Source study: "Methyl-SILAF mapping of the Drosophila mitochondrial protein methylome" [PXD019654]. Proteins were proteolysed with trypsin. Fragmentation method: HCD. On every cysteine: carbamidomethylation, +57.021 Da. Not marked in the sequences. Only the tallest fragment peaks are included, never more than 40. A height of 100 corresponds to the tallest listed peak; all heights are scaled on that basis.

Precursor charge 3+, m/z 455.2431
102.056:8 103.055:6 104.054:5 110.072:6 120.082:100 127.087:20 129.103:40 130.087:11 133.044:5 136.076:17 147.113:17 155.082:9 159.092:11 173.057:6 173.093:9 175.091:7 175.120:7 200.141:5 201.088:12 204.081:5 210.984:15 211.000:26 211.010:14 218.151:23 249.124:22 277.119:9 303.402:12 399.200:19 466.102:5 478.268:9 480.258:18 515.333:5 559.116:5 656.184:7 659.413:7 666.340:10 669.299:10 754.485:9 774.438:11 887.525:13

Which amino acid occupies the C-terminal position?
K = lysine.

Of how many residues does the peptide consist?
12 residues long.

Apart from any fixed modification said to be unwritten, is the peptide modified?
No reportable modification.

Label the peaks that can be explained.
147.113 [y1], 218.151 [y2], 659.413 [y6], 774.438 [y7], 887.525 [y8], 277.119 [b2], 129.103 [y1-H2O], 130.087 [y1-NH3], 200.141 [y2-H2O], 249.124 [a2], 102.056 [imm(E)], 120.082 [imm(F)]

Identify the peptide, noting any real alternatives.
FEAELDKALEAK
Estimated confidence: 99%
Next best: nothing close